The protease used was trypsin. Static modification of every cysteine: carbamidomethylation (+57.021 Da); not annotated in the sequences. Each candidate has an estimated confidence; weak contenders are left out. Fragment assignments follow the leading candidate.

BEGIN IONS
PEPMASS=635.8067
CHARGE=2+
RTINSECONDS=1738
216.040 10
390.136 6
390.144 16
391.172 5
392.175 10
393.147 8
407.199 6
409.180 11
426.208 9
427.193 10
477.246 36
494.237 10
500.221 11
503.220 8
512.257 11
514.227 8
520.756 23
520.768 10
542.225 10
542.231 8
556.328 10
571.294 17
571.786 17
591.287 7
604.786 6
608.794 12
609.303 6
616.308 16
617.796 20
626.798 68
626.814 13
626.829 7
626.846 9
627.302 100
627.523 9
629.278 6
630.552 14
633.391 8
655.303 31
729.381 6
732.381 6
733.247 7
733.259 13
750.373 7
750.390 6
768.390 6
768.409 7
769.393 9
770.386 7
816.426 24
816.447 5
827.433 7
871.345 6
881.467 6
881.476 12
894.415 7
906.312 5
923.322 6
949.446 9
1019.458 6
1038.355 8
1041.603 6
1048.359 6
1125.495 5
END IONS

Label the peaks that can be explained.
390.14 (y2 +Y(ph)K); 503.22 (y3 +L); 616.31 (y4 +L); 729.38 (y5 +L); 816.43 (y6 +S); 477.25 (y7++ +H); 520.77 (y8++ +S); 571.29 (y9++ +T); 542.23 (b5); 655.30 (b6 +L); 768.39 (b7 +L); 881.48 (b8 +L); 512.26 (y8-NH3++); 750.37 (b7-H2O); 514.23 (a5); 626.80 (p-H2O++); 627.30 (p-NH3++)

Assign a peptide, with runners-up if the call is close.
ETSHSLLLY(ph)K 99%

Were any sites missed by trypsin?
No missed sites.

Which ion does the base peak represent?
The identity of the m/z 627.302 peak is p-NH3++: the whole peptide after loss of ammonia.

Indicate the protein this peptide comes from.
Transcription initiation factor TFIID subunit 4 (TAF4, O00268), residues 1072 to 1081.